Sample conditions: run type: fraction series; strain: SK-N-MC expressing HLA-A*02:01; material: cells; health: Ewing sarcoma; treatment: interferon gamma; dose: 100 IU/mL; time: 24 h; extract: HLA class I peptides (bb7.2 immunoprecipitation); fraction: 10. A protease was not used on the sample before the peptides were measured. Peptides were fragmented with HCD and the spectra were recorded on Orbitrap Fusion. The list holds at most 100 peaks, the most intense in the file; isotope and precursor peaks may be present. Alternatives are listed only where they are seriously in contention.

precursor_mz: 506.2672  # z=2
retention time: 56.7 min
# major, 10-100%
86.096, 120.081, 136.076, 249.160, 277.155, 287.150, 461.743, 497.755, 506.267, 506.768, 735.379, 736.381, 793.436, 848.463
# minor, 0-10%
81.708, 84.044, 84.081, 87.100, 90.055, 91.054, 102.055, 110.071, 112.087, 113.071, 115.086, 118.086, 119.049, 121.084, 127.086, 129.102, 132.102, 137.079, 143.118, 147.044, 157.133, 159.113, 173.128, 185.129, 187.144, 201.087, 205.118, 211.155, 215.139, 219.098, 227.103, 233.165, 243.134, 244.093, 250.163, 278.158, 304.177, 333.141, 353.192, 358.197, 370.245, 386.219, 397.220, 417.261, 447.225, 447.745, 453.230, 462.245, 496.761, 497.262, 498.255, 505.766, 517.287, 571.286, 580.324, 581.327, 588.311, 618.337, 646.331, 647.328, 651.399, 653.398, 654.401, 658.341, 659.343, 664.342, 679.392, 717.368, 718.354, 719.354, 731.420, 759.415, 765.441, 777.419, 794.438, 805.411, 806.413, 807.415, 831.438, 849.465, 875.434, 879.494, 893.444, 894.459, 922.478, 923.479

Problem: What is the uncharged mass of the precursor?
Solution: The value is 1010.520 Da, the product of (m/z − 1.00728) and 2.

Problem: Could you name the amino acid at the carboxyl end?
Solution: A, that is, alanine.

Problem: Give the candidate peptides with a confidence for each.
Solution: YLFRVNEA (confidence 99%)

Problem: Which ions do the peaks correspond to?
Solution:
84.04,imm. E-H2O
86.10,imm. L/I
87.10,imm. L/I 13C
90.06,y1
102.06,imm. E
112.09,imm. R-NH3
120.08,imm. F
121.08,imm. F 13C
136.08,imm. Y
137.08,imm. Y 13C
201.09,y2-H2O
219.10,y2
244.09,int. NE
249.16,a2
250.16,a2 13C
277.16,b2
278.16,b2 13C
304.18,int. FR
333.14,y3
397.22,b6(2+)
417.26,int. LFR
453.23,b7-NH3(2+)
461.74,b7(2+)
462.25,b7(2+) 13C
497.26,parent-H2O(2+)
497.76,parent-NH3(2+)
498.26,parent-NH3(2+) 13C
506.27,parent(2+)
506.77,parent(2+) 13C
517.29,int. FRVN
571.29,y5-NH3
580.32,b4
581.33,b4 13C
588.31,y5
651.40,a5
679.39,b5
717.37,y6-H2O
718.35,y6-NH3
719.35,y6-NH3 13C
735.38,y6
736.38,y6 13C
765.44,a6
793.44,b6
794.44,b6 13C
831.44,y7-NH3
848.46,y7
849.47,y7 13C
922.48,b7
923.48,b7 13C

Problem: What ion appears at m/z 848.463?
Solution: m/z 848.463 is assigned as y7, that is, the last 7 residues (LFRVNEA), charge 1+.